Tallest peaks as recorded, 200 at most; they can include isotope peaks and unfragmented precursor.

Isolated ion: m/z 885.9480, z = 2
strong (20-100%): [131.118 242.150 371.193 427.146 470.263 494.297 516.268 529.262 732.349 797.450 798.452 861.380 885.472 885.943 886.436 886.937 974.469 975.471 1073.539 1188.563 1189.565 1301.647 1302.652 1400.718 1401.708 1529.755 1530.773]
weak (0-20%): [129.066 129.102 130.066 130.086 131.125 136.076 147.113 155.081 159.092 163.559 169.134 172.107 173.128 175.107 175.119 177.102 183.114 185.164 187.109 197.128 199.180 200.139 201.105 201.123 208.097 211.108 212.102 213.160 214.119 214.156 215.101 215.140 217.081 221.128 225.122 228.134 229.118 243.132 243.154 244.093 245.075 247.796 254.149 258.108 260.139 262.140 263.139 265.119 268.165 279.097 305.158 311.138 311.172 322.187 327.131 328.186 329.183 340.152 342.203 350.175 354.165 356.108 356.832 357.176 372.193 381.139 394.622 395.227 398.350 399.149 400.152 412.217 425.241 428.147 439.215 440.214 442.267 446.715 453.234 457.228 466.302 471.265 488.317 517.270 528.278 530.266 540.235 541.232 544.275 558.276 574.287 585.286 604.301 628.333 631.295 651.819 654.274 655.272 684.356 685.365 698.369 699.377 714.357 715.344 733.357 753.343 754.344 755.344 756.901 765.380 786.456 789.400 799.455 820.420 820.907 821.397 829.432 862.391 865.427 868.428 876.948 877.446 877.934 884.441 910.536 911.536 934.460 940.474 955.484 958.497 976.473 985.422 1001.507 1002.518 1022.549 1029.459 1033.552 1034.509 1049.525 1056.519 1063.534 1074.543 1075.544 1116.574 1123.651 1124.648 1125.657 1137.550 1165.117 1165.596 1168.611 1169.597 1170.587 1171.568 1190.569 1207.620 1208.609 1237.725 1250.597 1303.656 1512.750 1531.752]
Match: LQEVIDVLETDGHFR (90%)
PTMs: none; Elemental formula: C78H123N21O26; Explained intensity: 54%; Protein: Nucleobindin-1 (NUCB1, Q02818); Position in protein: 55-69; Organism: Homo sapiens; Residues the ladder does not order: L1-Q2, G12-H13
Identified fragments: 175.119 -> y1, 185.164 -> internal VI-28, 187.109 -> internal DV-28, 201.123 -> internal EV-28, 211.108 -> internal EV-18, 213.160 -> internal VI, 214.156 -> a2, 215.101 -> internal DV, 215.140 -> internal LE-28, 217.081 -> internal TD, 225.122 -> b2-17, 229.118 -> internal EV, 242.150 -> b2, 243.132 -> internal LE, 243.154 -> b2 M+1, 258.108 -> internal QE, 305.158 -> y2-17, 322.187 -> y2, 328.186 -> internal VID, 342.203 -> internal EVI, 354.165 -> b3-17, 357.176 -> internal QEV, 371.193 -> b3, 372.193 -> b3 M+1, 442.267 -> a4, 453.234 -> b4-17, 457.228 -> internal EVID, 470.263 -> b4, 471.265 -> b4 M+1, 516.268 -> y4, 517.270 -> y4 M+1, 631.295 -> y5, 698.369 -> b6, 699.377 -> b6 M+1, 732.349 -> y6, 733.357 -> y6 M+1, 765.380 -> y13(2+), 820.907 -> y14-17(2+), 861.380 -> y7, 862.391 -> y7 M+1, 876.948 -> p-18(2+), 877.446 -> p-17(2+), 974.469 -> y8, 975.471 -> y8 M+1, 976.473 -> y8 M+2, 1022.549 -> b9-17, 1056.519 -> y9-17, 1073.539 -> y9, 1074.543 -> y9 M+1, 1075.544 -> y9 M+2, 1188.563 -> y10, 1189.565 -> y10 M+1, 1190.569 -> y10 M+2, 1301.647 -> y11, 1302.652 -> y11 M+1, 1303.656 -> y11 M+2, 1400.718 -> y12, 1529.755 -> y13

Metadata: Sample source (organism): Homo sapiens. Sample conditions: run type: fraction series; strain: Hep3B; material: cells; health: hepatocellular carcinoma; method: Q Exactive, data-dependent LC-MS/MS; fraction: fraction 6. Ions fragmented via HCD.